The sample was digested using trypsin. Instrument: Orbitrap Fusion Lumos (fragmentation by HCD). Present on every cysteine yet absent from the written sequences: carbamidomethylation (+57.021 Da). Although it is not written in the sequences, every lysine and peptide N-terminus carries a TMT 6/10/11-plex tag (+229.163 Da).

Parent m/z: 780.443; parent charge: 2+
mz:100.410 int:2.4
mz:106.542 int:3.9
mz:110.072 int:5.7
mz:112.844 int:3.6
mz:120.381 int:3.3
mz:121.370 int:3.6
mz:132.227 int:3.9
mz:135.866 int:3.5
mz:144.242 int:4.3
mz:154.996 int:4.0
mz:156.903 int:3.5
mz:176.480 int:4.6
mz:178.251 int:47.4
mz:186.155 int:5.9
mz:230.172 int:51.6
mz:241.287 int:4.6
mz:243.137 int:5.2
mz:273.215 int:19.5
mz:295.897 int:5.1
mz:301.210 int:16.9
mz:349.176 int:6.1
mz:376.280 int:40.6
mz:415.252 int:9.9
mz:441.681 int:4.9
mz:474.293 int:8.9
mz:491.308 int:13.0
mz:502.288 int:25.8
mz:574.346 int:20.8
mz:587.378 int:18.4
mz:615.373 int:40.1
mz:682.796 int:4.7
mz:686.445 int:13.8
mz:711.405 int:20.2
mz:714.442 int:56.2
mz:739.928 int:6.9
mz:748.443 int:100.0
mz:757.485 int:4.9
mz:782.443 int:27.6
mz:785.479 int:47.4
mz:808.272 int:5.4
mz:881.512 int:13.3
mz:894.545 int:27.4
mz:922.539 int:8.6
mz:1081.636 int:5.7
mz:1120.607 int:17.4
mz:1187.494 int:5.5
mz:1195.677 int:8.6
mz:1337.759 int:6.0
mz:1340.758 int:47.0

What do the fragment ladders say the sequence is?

The 2+ precursor ion, m/z 780.443, has neutral mass 1558.871 Da.

Take a proton (1.007) as the start and read the b series from the N-terminus:
b1 301.210: +300.203 = A with the terminal +229.16
b2 415.252: +114.042 = N
b3 502.288: +87.036 = S
b4 615.373: +113.085 = L/I
b5 714.442: +99.069 = V
b6 785.479: +71.037 = A
b7 922.539: +137.060 = H
Subtracting water and the last b ion from MH+: 619.33 = a gap, not read here

Putting the steps together: ANSLVAH<gap 619.33>. This is not a full sequence. I and L are not distinguished.

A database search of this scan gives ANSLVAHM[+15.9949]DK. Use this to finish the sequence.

- M[+15.9949]DK[+229.1629]: calculated 619.320, observed 619.33
Whole peptide: calculated 1558.854 Da, measured 1558.871.

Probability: 99%
Explained peaks:
  110.072 imm H
  230.172 cleaved tag
  273.215 a1
  301.210 b1
  376.280 y1
  415.252 b2
  474.293 a3
  491.308 y2
  502.288 b3
  574.346 y3-CH4SO
  587.378 a4
  615.373 b4
  686.445 a5
  711.405 y4-CH4SO
  714.442 b5
  748.443 prec-CH4SO^2
  757.485 a6
  782.443 y5-CH4SO
  785.479 b6
  881.512 y6-CH4SO
  894.545 a7
  922.539 b7
  1081.636 y8-CH4SO
  1120.607 b9-CH4SO
  1195.677 y9-CH4SO